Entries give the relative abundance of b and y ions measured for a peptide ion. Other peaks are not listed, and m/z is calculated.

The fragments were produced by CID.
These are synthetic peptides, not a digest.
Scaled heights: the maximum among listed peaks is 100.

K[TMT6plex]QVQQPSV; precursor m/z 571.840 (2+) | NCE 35
205.118 : 3.0 (y2)
302.171 : 61.0 (y3)
357.229 : 2.0 (b4^2)
421.258 : 10.0 (b5^2)
430.230 : 9.0 (y4)
469.785 : 7.0 (b6^2)
486.324 : 5.0 (b2)
513.301 : 18.0 (b7^2)
585.392 : 9.0 (b3)
657.357 : 3.0 (y6)
713.451 : 14.0 (b4)
841.509 : 100.0 (b5)

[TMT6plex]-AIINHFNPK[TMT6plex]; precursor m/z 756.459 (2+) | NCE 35
301.207 : 16.0 (b1)
376.276 : 19.0 (y1)
414.291 : 32.0 (b2)
473.328 : 100.0 (y2)
493.274 : 2.0 (y6^2)
520.298 : 3.0 (b7^2)
527.375 : 31.0 (b3)
549.817 : 2.0 (y7^2)
587.371 : 28.0 (y3)
606.359 : 12.0 (y8^2)
641.418 : 34.0 (b4)
734.440 : 41.0 (y4)
778.477 : 29.0 (b5)
871.499 : 22.0 (y5)
925.546 : 29.0 (b6)
985.542 : 36.0 (y6)
1039.589 : 65.0 (b7)
1098.626 : 22.0 (y7)
1136.641 : 2.0 (b8)
1211.710 : 10.0 (y8)

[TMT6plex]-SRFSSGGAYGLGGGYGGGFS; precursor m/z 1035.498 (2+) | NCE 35
317.202 : 1.0 (b1)
473.303 : 3.0 (b2)
587.246 : 5.0 (y6)
600.304 : 8.0 (b10^2)
620.372 : 3.0 (b3)
644.267 : 3.0 (y7)
656.846 : 6.0 (b11^2)
685.357 : 18.0 (b12^2)
701.289 : 5.0 (y8)
707.404 : 6.0 (b4)
713.867 : 9.0 (b13^2)
742.378 : 20.0 (b14^2)
758.310 : 10.0 (y9)
794.436 : 17.0 (b5)
823.910 : 22.0 (b15^2)
851.457 : 7.0 (b6)
852.421 : 28.0 (b16^2)
871.394 : 5.0 (y10)
877.400 : 9.0 (y19^2)
880.931 : 31.0 (b17^2)
908.479 : 8.0 (b7)
909.442 : 64.0 (b18^2)
928.416 : 9.0 (y11)
979.516 : 40.0 (b8)
982.976 : 100.0 (b19^2)
1091.479 : 8.0 (y12)
1142.579 : 29.0 (b9)
1162.516 : 2.0 (y13)
1199.601 : 12.0 (b10)
1219.538 : 1.0 (y14)
1276.559 : 1.0 (y15)
1312.685 : 33.0 (b11)
1363.591 : 3.0 (y16)
1369.706 : 10.0 (b12)
1426.728 : 8.0 (b13)
1483.749 : 6.0 (b14)
1597.692 : 2.0 (y18)
1646.812 : 5.0 (b15)
1703.834 : 2.0 (b16)
1753.793 : 3.0 (y19)

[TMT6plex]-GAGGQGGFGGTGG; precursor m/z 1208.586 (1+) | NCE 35
358.229 : 2.0 (b2)
415.250 : 15.0 (b3)
472.272 : 28.0 (b4)
600.330 : 20.0 (b5)
609.263 : 1.0 (y8)
657.352 : 13.0 (b6)
714.373 : 19.0 (b7)
737.321 : 4.0 (y9)
794.343 : 5.0 (y10)
851.364 : 4.0 (y11)
861.442 : 85.0 (b8)
918.463 : 53.0 (b9)
922.401 : 10.0 (y12)
975.485 : 35.0 (b10)
1076.532 : 100.0 (b11)
1133.554 : 86.0 (b12)

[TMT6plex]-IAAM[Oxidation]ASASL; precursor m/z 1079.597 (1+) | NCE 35
343.254 : 8.0 (b1)
414.291 : 17.0 (b2)
448.240 : 3.0 (y5)
485.328 : 23.0 (b3)
595.276 : 1.0 (y6)
632.364 : 24.0 (b4)
703.401 : 32.0 (b5)
737.350 : 2.0 (y8)
790.433 : 42.0 (b6)
861.470 : 82.0 (b7)
948.502 : 100.0 (b8)

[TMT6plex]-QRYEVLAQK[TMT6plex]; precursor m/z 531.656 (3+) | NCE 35
188.642 : 13.3 (y1^2)
252.671 : 1.7 (y2^2)
257.669 : 3.3 (b2^2)
288.189 : 8.3 (y3^2)
339.200 : 3.3 (b3^2)
358.229 : 3.3 (b1)
376.276 : 63.3 (y1)
394.266 : 5.0 (y5^2)
403.722 : 8.3 (b4^2)
453.256 : 35.0 (b5^2)
458.787 : 18.3 (y6^2)
504.334 : 31.7 (y2)
509.798 : 100.0 (b6^2)
514.330 : 95.0 (b2)
540.319 : 3.3 (y7^2)
545.316 : 15.0 (b7^2)
575.371 : 3.3 (y3)
609.346 : 23.3 (b8^2)
618.369 : 20.0 (y8^2)
677.393 : 5.0 (b3)
688.456 : 10.0 (y4)
787.524 : 3.3 (y5)
905.504 : 11.7 (b5)

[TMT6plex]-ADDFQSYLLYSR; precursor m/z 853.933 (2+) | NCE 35
262.151 : 1.0 (y2)
301.207 : 7.0 (b1)
407.727 : 5.0 (y6^2)
416.234 : 34.0 (b2)
425.214 : 4.0 (y3)
531.261 : 88.0 (b3)
538.298 : 6.0 (y4)
651.382 : 7.0 (y5)
678.330 : 9.0 (b4)
806.388 : 14.0 (b5)
814.446 : 9.0 (y6)
893.420 : 11.0 (b6)
901.478 : 13.0 (y7)
1029.536 : 10.0 (y8)
1056.484 : 19.0 (b7)
1169.568 : 24.0 (b8)
1176.605 : 100.0 (y9)
1282.652 : 20.0 (b9)
1291.632 : 34.0 (y10)
1406.659 : 12.0 (y11)
1445.715 : 4.0 (b10)
1532.747 : 6.0 (b11)

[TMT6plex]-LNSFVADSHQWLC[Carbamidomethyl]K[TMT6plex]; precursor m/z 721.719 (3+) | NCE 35
268.657 : 1.0 (y2^2)
325.199 : 1.0 (y3^2)
343.254 : 3.0 (b1)
376.276 : 16.0 (y1)
457.297 : 2.0 (b2)
482.268 : 3.0 (y5^2)
536.306 : 45.0 (y2)
544.329 : 4.0 (b3)
550.797 : 3.0 (y6^2)
594.313 : 33.0 (y7^2)
600.814 : 16.0 (b9^2)
649.390 : 48.0 (y3)
651.827 : 11.0 (y8^2)
664.843 : 100.0 (b10^2)
687.345 : 4.0 (y9^2)
691.398 : 19.0 (b4)
736.880 : 3.0 (y10^2)
757.883 : 34.0 (b11^2)
790.466 : 11.0 (b5)
810.414 : 2.0 (y11^2)
814.425 : 24.0 (b12^2)
835.470 : 65.0 (y4)
861.503 : 8.0 (b6)
894.440 : 7.0 (b13^2)
910.951 : 5.0 (y13^2)
963.528 : 22.0 (y5)
976.530 : 52.0 (b7)
1063.562 : 18.0 (b8)
1100.587 : 2.0 (y6)
1200.621 : 7.0 (b9)

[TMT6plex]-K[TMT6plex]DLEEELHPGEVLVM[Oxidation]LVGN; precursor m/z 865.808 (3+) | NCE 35
351.731 : 8.0 (b2^2)
601.837 : 12.0 (b6^2)
640.837 : 8.0 (y12^2)
658.379 : 16.0 (b7^2)
726.909 : 56.0 (b8^2)
775.435 : 4.0 (b9^2)
815.539 : 4.0 (b3)
868.467 : 4.0 (b11^2)
918.001 : 32.0 (b12^2)
974.543 : 56.0 (b13^2)
1024.077 : 100.0 (b14^2)
1073.624 : 4.0 (b5)
1097.595 : 64.0 (b15^2)
1143.608 : 8.0 (y11)
1154.137 : 40.0 (b16^2)
1203.671 : 4.0 (b17^2)
1315.751 : 4.0 (b7)

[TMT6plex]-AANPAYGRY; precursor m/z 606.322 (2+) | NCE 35
182.081 : 1.0 (y1)
301.207 : 28.0 (b1)
338.182 : 2.0 (y2)
372.244 : 24.0 (b2)
395.204 : 7.0 (y3)
486.287 : 87.0 (b3)
515.785 : 100.0 (b8^2)
558.267 : 8.0 (y4)
583.340 : 13.0 (b4)
629.304 : 4.0 (y5)
654.377 : 79.0 (b5)
726.357 : 59.0 (y6)
817.441 : 42.0 (b6)
840.400 : 29.0 (y7)
874.462 : 21.0 (b7)
911.437 : 41.0 (y8)

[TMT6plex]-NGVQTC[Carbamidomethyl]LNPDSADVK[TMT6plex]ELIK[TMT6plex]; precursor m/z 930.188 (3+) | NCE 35
344.213 : 4.2 (b1)
376.276 : 26.4 (y1)
401.235 : 5.6 (b2)
489.360 : 11.1 (y2)
500.303 : 12.5 (b3)
544.876 : 8.3 (y5^2)
594.410 : 68.1 (y6^2)
602.444 : 13.9 (y3)
628.362 : 13.9 (b4)
651.924 : 13.9 (y7^2)
687.442 : 6.9 (y8^2)
729.409 : 8.3 (b5)
731.486 : 100.0 (y4)
788.472 : 5.6 (y10^2)
836.998 : 36.1 (y11^2)
889.440 : 20.8 (b6)
894.019 : 69.4 (y12^2)
950.561 : 5.6 (y13^2)
1002.524 : 11.1 (b7)
1029.538 : 11.1 (b15^2)
1030.577 : 22.2 (y14^2)
1081.101 : 18.1 (y15^2)
1088.744 : 9.7 (y5)
1094.059 : 12.5 (b16^2)
1116.567 : 27.8 (b8)
1145.130 : 6.9 (y16^2)
1150.601 : 22.2 (b17^2)
1187.813 : 5.6 (y6)
1194.664 : 6.9 (y17^2)
1207.144 : 25.0 (b18^2)
1213.620 : 4.2 (b9)
1223.175 : 15.3 (y18^2)
1302.840 : 8.3 (y7)
1328.647 : 31.9 (b10)
1373.877 : 2.8 (y8)
1415.679 : 1.4 (b11)
1460.909 : 4.2 (y9)
1486.716 : 2.8 (b12)
1601.743 : 19.4 (b13)
1672.989 : 5.6 (y11)
1700.811 : 4.2 (b14)
1787.031 : 2.8 (y12)